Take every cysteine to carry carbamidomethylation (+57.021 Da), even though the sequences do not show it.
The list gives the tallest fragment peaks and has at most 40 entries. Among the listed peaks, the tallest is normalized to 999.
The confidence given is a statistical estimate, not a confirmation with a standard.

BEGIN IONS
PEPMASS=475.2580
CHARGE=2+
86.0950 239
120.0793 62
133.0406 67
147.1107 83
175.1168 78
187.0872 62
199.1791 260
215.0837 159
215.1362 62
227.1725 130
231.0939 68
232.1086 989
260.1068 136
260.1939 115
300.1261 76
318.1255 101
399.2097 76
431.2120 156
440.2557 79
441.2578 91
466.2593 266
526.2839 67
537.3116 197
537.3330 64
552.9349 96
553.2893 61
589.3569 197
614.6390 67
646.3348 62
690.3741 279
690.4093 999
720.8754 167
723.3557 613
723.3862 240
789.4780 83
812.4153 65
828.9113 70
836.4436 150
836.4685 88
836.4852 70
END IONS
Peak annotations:
  690.4093 y6
  232.1086 a2
  86.0950 L/I immonium
  589.3569 y5
  431.2120 int TSEL
  260.1068 b2
  260.1939 y2
  789.4780 y7
  147.1107 y1
  133.0406 a1
Sequence: CVTSELLK (confidence 0.98)
PTMs: only the fixed ones
Theoretical neutral mass: 948.4950 Da
Mass error: +6.8 ppm
Share of listed intensity explained: 44%
Bond coverage: 5 of 7
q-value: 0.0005
Measured neutral mass: 948.501 Da

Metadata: Species of origin: Homo sapiens. enzyme=trypsin. Which instrument? TripleTOF 5600.